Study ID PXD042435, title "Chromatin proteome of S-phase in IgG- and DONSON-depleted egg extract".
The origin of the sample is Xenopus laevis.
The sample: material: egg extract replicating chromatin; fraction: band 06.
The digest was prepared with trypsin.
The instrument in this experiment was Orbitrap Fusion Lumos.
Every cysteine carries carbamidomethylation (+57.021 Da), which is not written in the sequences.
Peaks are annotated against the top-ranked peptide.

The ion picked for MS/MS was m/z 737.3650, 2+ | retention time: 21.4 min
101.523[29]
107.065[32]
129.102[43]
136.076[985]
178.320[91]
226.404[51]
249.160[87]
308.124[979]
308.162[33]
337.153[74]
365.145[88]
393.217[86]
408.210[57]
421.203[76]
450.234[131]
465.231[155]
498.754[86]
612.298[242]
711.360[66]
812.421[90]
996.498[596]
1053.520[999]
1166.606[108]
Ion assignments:
ion	m/z
y1-H2O+	129.102
immonium Y	136.076
b3+	308.124
y4+	408.210
y5+	465.231
y10++	498.754
y6+	612.298
y7+	711.360
y8+	812.421
y10+	996.498
y11+	1053.520
y12+	1166.606
Interpretation: SGYIGPSTVFGSSSK [near certain]
Modified residues: none
Formula: C65H100N16O23
Calculated mass: 1472.7147 Da
Precursor error: +0.5 ppm
Backbone bonds with an ion: 8 of 14
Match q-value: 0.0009
Measured neutral mass: 1472.715 Da